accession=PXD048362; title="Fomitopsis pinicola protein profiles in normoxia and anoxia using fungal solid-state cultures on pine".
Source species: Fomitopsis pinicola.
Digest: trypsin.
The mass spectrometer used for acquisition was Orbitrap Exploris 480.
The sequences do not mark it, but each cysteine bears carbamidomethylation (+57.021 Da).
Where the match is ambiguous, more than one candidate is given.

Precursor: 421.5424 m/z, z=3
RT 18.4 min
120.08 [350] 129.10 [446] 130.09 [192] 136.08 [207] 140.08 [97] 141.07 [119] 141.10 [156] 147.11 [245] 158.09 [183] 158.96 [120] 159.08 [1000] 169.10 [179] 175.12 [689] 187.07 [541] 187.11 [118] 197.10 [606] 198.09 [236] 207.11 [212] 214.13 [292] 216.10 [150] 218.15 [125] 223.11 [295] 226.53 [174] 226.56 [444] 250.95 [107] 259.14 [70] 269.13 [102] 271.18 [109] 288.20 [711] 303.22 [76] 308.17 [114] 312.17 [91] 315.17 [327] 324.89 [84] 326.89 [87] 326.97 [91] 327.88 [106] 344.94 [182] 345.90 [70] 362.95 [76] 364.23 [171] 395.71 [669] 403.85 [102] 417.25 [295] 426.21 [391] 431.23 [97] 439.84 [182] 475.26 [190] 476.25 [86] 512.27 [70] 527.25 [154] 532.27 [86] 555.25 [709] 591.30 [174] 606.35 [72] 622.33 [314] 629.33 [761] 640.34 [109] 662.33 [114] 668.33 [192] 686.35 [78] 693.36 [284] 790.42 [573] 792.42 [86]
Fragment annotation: 120.08 -> F immonium, 129.10 -> y1-H2O, 130.09 -> y1-NH3, 147.11 -> y1, 159.08 -> a2, 187.07 -> b2, 198.09 -> int(AGS-H2O), 216.10 -> int(AGS), 303.22 -> y2, 395.71 -> y7++, 431.23 -> y8++, 475.26 -> y4, 622.33 -> y5, 693.36 -> y6, 790.42 -> y7
Interpretation: DAAGSAPAFGDRK
Reliability: near certain
Chemical formula: C53H83N17O19 | Theoretical neutral mass: 1261.6051 Da | Precursor mass error: +0.2 ppm | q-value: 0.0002 | Measured neutral mass: 1261.605 Da